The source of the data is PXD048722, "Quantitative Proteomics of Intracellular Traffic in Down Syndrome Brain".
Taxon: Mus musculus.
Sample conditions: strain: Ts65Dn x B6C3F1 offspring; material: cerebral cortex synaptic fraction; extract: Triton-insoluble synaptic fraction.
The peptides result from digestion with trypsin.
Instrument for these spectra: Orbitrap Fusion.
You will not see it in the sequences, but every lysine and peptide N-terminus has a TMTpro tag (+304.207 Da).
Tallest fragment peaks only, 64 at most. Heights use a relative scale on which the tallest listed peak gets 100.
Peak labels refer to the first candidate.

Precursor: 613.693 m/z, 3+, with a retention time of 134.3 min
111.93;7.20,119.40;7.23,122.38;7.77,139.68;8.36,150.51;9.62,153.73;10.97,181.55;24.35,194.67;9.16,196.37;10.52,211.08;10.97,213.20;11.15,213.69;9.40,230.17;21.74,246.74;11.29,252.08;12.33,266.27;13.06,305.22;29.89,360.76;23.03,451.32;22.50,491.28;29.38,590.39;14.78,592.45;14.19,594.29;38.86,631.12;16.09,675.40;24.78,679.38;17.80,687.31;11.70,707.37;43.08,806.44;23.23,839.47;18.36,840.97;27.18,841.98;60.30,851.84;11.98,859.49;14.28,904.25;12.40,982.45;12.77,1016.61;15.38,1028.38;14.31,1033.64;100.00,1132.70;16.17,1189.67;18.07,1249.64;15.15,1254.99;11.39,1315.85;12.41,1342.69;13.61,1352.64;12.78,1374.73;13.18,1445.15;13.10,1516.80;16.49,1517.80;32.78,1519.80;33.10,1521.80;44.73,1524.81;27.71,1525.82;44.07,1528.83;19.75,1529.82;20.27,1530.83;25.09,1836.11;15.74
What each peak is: 451.32 y1, 360.76 y3²⁺, 1033.64 y6, 1132.70 y7, 491.28 b2, 594.29 b3, 707.37 b4, 806.44 b5, 590.39 y2-NH3, 1016.61 y6-NH3, 679.38 a4, 305.22 whole tag
Suggested sequence: ADCLVPSEIRK (very high, 99%)
Explained intensity: 32%
Backbone bonds with an ion: 6 of 10
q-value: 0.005
Order not fixed by the main ion series: A1-D2, P6-E8, I9-R10